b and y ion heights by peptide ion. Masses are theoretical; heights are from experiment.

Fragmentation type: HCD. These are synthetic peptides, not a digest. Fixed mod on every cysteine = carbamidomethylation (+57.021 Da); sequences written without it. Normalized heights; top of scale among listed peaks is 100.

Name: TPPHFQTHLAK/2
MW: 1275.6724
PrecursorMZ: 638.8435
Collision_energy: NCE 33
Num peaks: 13
147.1128 11 y(1)
199.1077 29 b(2)
218.1499 22 y(2)
331.2340 10 y(3)
473.7301 13 b(8)++
491.2669 34 y(8)++
530.2722 11 b(9)++
539.7933 33 y(9)++
588.3196 67 y(10)++
844.4676 46 y(7)
946.4530 9 b(8)
981.5265 15 y(8)
1078.5792 100 y(9)

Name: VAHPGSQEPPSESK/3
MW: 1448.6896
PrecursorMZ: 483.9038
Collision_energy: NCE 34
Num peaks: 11
147.1128 11 y(1)
231.6266 7 b(5)++
234.1448 17 y(2)
308.1717 39 b(3)
322.6661 47 y(6)++
450.2195 13 y(4)
547.2722 80 y(5)
549.2780 14 b(6)
644.3250 100 y(6)
677.3365 26 b(7)
806.3792 9 b(8)

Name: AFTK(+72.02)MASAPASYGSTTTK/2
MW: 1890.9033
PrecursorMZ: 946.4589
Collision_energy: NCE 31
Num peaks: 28
147.1128 6 y(1)
219.1128 11 b(2)
248.1605 4 y(2)
320.1605 8 b(3)
349.2082 4 y(3)
450.2558 6 y(4)
458.2245 2 y(9)++
520.2766 5 b(4)
537.2878 4 y(5)
594.3093 17 y(6)
651.3171 7 b(5)
722.3542 5 b(6)
757.3727 2 y(7)
772.3585 2 b(15)++
809.3862 3 b(7)
844.4047 16 y(8)
880.4233 1 b(8)
915.4418 4 y(9)
977.4761 1 b(9)
1012.4946 100 y(10)
1083.5317 25 y(11)
1135.5452 1 b(11)
1170.5637 34 y(12)
1241.6008 29 y(13)
1355.6300 1 b(13)
1372.6414 15 y(14)
1572.7574 1 y(15)
1673.8051 1 y(16)

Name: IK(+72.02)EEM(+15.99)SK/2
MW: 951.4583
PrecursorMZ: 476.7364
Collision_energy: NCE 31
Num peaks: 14
147.1128 8 y(1)
234.1448 11 y(2)
314.2074 35 b(2)
360.1676 1 b(5)++
381.1802 16 y(3)
403.6837 1 b(6)++
420.1944 33 y(6)++
443.2500 6 b(3)
510.2228 16 y(4)
572.2926 3 b(4)
639.2654 100 y(5)
719.3280 2 b(5)
806.3600 1 b(6)
839.3815 82 y(6)

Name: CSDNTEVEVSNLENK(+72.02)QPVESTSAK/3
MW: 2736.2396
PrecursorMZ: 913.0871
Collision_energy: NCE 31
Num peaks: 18
147.1128 49 y(1)
218.1499 23 y(2)
247.1345 10 y(5)++
406.2296 4 y(4)
409.7163 22 y(8)++
493.2617 35 y(5)
622.3043 32 y(6)
808.9099 3 y(14)++
818.4254 100 y(8)
852.4260 11 y(15)++
896.3887 3 b(15)++
946.4840 27 y(9)
966.4814 3 y(17)++
1034.4095 2 b(9)
1146.6001 15 y(10)
1260.6431 11 y(11)
1296.0743 7 b(23)++
1389.6857 11 y(12)

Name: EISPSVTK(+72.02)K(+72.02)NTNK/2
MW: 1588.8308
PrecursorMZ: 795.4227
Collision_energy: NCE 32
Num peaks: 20
147.1128 23 y(1)
243.1339 33 b(2)
261.1557 4 y(2)
330.1660 8 b(3)
362.2034 13 y(3)
476.2463 19 y(4)
489.2667 15 y(7)++
613.3192 8 b(6)
630.8433 100 y(10)++
665.3484 2 b(11)++
674.3594 4 y(11)++
676.3624 37 y(5)
714.3668 1 b(7)
876.4785 26 y(6)
977.5262 81 y(7)
1076.5946 24 y(8)
1163.6266 21 y(9)
1260.6794 57 y(10)
1329.6897 3 b(11)
1347.7114 13 y(11)

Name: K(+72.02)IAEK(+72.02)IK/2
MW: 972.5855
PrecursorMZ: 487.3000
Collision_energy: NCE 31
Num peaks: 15
147.1128 15 y(1)
260.1969 8 y(2)
295.1814 1 y(4)++
314.2074 17 b(2)
330.7000 1 y(5)++
357.7053 1 b(5)++
385.2445 6 b(3)
387.2420 1 y(6)++
460.3130 12 y(3)
514.2871 10 b(4)
589.3555 11 y(4)
660.3926 100 y(5)
714.4033 3 b(5)
773.4767 19 y(6)
827.4873 1 b(6)

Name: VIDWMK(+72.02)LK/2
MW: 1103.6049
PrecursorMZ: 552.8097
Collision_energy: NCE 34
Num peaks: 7
147.1128 3 y(1)
213.1598 100 b(2)
260.1969 1 y(2)
460.3130 2 y(3)
591.3535 2 y(4)
777.4327 2 y(5)
1005.5438 1 y(7)

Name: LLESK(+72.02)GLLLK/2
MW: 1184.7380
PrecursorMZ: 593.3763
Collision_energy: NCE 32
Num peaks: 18
147.1128 95 y(1)
227.1754 97 b(2)
260.1969 29 y(2)
272.1969 2 y(5)++
322.1867 2 b(5)++
356.2180 10 b(3)
372.2549 2 y(6)++
373.2809 11 y(3)
443.2500 30 b(4)
486.3650 4 y(4)
520.3235 1 b(9)++
543.3865 29 y(5)
700.3876 20 b(6)
743.5026 2 y(6)
813.4716 2 b(7)
830.5346 57 y(7)
959.5771 100 y(8)
1072.6613 18 y(9)

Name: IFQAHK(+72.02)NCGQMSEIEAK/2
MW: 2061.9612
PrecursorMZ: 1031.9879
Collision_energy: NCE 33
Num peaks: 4
147.1128 47 y(1)
218.1499 100 y(2)
347.1925 57 y(3)
797.4304 82 b(6)

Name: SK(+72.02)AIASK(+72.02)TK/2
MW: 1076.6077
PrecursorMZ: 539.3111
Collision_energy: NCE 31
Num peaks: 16
147.1128 8 y(1)
248.1605 8 y(2)
272.1605 7 b(5)++
288.1554 62 b(2)
359.1925 57 b(3)
448.2766 6 y(3)
466.2584 1 b(8)++
472.2766 3 b(4)
495.7951 5 y(8)++
535.3086 20 y(4)
543.3137 2 b(5)
606.3457 41 y(5)
630.3457 1 b(6)
719.4298 50 y(6)
790.4669 100 y(7)
990.5830 1 y(8)

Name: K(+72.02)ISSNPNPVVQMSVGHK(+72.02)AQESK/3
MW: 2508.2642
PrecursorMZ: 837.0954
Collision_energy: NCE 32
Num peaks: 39
147.1128 22 y(1)
201.1234 11 b(3)++
234.1448 23 y(2)
246.1266 3 y(4)++
314.2074 89 b(2)
363.1874 11 y(3)
381.7032 3 y(6)++
401.2395 51 b(3)
407.2087 5 b(7)++
455.7351 2 b(8)++
478.7434 3 y(8)++
488.2715 5 b(4)
491.2460 10 y(4)
505.2693 14 b(9)++
528.2776 5 y(9)++
554.8035 2 b(10)++
562.2831 28 y(5)
602.3144 26 b(5)
637.3139 17 y(11)++
699.3672 2 b(6)
701.3432 5 y(12)++
727.8690 2 b(13)++
750.8774 17 y(13)++
762.3992 12 y(6)
813.4101 16 b(7)
848.9380 23 y(15)++
899.4581 7 y(7)
954.4858 100 y(17)++
956.4796 31 y(8)
1011.5073 7 y(18)++
1055.0233 1 y(19)++
1055.5480 50 y(9)
1098.5393 52 y(20)++
1142.5801 22 y(10)
1155.0813 4 y(21)++
1273.6205 43 y(11)
1401.6791 15 y(12)
1500.7476 18 y(13)
1696.8687 23 y(15)

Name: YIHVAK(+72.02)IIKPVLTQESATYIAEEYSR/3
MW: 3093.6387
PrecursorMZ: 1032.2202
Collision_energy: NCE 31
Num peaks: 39
175.1190 54 y(1)
262.1510 6 y(2)
277.1547 1 b(2)
414.2136 100 b(3)
425.2143 30 y(3)
513.2820 35 b(4)
554.2569 18 y(4)
584.3191 42 b(5)
645.3041 4 y(11)++
683.2995 23 y(5)
724.4554 9 b(12)++
754.3366 30 y(6)
784.4352 41 b(6)
824.3785 9 y(14)++
839.0085 2 b(14)++
867.4207 41 y(7)
880.9205 5 y(15)++
897.5193 12 b(7)
978.9811 10 y(17)++
982.5644 2 b(17)++
1010.6033 53 b(8)
1030.4840 35 y(8)
1099.5706 5 y(19)++
1131.5317 33 y(9)
1156.1127 3 y(20)++
1202.5688 23 y(10)
1206.6805 8 b(21)++
1256.1707 19 y(21)++
1289.6008 35 y(11)
1291.6892 26 y(22)++
1334.8195 3 b(11)
1341.2235 27 y(23)++
1417.2548 5 b(24)++
1418.6434 25 y(12)
1447.9036 2 b(12)
1548.9512 4 b(13)
1647.7496 16 y(14)
1806.0524 3 b(15)
1956.9550 12 y(17)